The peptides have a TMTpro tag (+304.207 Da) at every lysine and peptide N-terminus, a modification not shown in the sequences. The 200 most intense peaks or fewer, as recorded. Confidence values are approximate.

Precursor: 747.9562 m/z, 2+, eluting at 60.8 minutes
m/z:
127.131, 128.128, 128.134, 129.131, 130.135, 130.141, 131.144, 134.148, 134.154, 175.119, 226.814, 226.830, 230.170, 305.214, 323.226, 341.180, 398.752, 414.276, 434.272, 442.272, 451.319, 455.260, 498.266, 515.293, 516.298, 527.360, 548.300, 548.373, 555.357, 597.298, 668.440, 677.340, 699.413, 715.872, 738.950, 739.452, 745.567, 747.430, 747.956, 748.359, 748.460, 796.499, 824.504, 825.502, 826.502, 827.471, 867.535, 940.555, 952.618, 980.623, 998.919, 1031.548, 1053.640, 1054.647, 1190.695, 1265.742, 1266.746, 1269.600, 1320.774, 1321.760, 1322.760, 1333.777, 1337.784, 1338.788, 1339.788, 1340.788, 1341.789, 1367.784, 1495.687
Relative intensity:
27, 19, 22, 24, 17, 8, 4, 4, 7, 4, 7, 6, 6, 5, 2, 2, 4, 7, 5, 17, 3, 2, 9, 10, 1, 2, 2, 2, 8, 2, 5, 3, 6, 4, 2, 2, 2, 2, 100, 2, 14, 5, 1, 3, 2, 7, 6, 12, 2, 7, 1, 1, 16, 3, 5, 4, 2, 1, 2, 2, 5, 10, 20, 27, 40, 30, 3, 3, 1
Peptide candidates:
1. HLLQALPGSVR | almost certain, 99%
Mods: only the fixed ones | Formula: C61[13C]7H116N18[15N]2O17 | Error: -1.6 ppm | Backbone bonds with an ion: 7 of 10 | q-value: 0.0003 | Measured neutral mass: 1493.898 Da | Residues the ladder does not order: P7-V10
Fragment matches: 127.131 [reporter] | 128.128 [reporter] | 128.134 [reporter] | 129.131 [reporter] | 130.135 [reporter] | 130.141 [reporter] | 131.144 [reporter] | 134.148 [reporter] | 134.154 [reporter] | 175.119 [y1] | 305.214 [intact tag] | 341.180 [internal-PGSV] | 414.276 [a1] | 434.272 [b5^2+] | 442.272 [b1] | 498.266 [y5-17] | 515.293 [y5] | 516.298 [y5 13C] | 527.360 [a2] | 555.357 [b2] | 668.440 [b3] | 699.413 [y7] | 738.950 [prec-18^2+] | 739.452 [prec-18^2+ 13C] | 747.956 [prec^2+] | 748.460 [prec^2+ 13C] | 796.499 [b4] | 827.471 [y8] | 867.535 [b5] | 940.555 [y9] | 952.618 [a6] | 980.623 [b6] | 1053.640 [y10] | 1054.647 [y10 13C]

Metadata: Protein digestion was performed with trypsin. Data acquired on Orbitrap Fusion Lumos.